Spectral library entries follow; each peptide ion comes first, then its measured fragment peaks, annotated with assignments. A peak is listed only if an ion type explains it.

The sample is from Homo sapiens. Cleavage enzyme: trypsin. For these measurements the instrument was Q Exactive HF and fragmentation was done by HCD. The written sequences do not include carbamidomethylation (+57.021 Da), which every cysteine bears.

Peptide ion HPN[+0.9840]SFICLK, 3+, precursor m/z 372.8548
84.08 150 imm(K-NH3)
86.10 911 imm(L/I)
110.07 86 imm(H)
120.08 999 imm(F)
129.10 212 y1-H2O
130.09 102 y1-NH3
133.04 63 imm(C(cam))
147.11 166 y1
235.12 244 b2
260.20 115 y2
332.13 114 b3-H2O
350.15 72 b3
403.20 36 y3-NH3
419.17 269 b4-H2O
420.23 436 y3
437.18 185 b4
533.31 207 y4
556.25 63 a5
566.24 106 b5-H2O
584.25 105 b5
Probability: 99%

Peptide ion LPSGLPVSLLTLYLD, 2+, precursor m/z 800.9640
136.08 999 imm(Y)
169.13 25 internal-PV-CO
185.09 26 internal-PS
187.14 38 internal-LT-CO
197.13 147 internal-PV
211.14 28 b2
215.14 99 internal-LT
247.13 329 y2
249.16 359 internal-LY-CO
277.15 248 internal-LY
284.16 36 internal-PVS
310.21 112 internal-LPV
327.20 36 a4
355.20 119 b4
397.24 99 internal-LPVS
410.19 35 y3
440.29 53 a5
468.28 163 b5
510.33 147 internal-PVSLL
551.32 138 internal-PSGLPV
611.37 32 internal-PVSLLT
664.40 153 b7
733.42 95 b8-H2O
751.44 188 b8
846.51 32 b9-H2O
864.52 456 b9
977.59 150 b10
1060.64 573 b11-H2O
1078.67 181 b11
1191.73 54 b12
Probability: 98%